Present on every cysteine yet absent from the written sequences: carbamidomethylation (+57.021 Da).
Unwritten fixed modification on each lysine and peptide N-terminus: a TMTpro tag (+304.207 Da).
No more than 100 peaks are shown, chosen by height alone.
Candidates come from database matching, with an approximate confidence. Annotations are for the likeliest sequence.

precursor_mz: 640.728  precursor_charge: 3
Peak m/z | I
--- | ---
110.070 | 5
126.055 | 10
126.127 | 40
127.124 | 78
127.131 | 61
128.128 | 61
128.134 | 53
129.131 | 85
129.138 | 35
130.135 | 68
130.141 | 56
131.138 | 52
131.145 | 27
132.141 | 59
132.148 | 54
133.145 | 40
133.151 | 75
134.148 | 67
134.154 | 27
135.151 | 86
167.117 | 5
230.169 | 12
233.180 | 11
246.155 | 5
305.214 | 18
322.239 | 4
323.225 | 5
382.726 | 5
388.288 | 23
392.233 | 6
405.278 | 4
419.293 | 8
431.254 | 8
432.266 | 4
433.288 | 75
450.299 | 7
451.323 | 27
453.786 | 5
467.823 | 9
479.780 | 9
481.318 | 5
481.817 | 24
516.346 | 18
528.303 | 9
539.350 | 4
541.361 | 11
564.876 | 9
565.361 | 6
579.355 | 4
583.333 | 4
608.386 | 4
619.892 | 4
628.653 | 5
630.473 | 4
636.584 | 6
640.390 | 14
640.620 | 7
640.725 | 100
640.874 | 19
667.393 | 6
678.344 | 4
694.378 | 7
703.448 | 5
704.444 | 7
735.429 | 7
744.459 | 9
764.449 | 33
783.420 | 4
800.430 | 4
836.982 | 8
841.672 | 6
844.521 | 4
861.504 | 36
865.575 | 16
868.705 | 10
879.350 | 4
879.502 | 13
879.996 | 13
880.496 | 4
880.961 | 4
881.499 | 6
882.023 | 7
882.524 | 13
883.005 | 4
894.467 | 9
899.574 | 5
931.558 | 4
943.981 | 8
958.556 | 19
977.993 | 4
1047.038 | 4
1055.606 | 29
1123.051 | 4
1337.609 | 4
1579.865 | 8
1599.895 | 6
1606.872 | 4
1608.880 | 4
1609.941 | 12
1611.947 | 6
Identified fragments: 126.127 (reporter), 127.124 (reporter), 127.131 (reporter), 128.128 (reporter), 128.134 (reporter), 129.131 (reporter), 129.138 (reporter), 130.135 (reporter), 130.141 (reporter), 131.138 (reporter), 131.145 (reporter), 132.141 (reporter), 132.148 (reporter), 133.145 (reporter), 133.151 (reporter), 134.148 (reporter), 134.154 (reporter), 135.151 (reporter), 305.214 (tag ion), 382.726 (y4^2+), 405.278 (a1), 431.254 (y5^2+), 433.288 (b2^2+), 451.323 (y1), 479.780 (y6^2+), 481.817 (b3^2+), 528.303 (y7^2+), 667.393 (y3), 735.429 (b8^2+), 744.459 (y8^2+), 764.449 (y4), 861.504 (y5), 865.575 (b2), 958.556 (y6), 1055.606 (y7)
Candidates:
1. QKPPPPSEK, 99%
Molecular formula: C69[13C]21H149N15[15N]6O23
Share of listed intensity explained: 71%
Bonds covered: 7 of 8
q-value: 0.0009
Observed mass: 1919.162 Da
Specificity: one end was not made by the enzyme

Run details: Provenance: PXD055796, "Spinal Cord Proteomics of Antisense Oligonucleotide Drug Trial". Sample source (organism): Homo sapiens. Conditions of this sample: run type: fraction series; material: spinal cord tissue; extract: high-pH reversed-phase peptide fraction; fraction: 06. The peptides result from digestion with trypsin. Precursors were fragmented using HCD; instrument: Orbitrap Astral.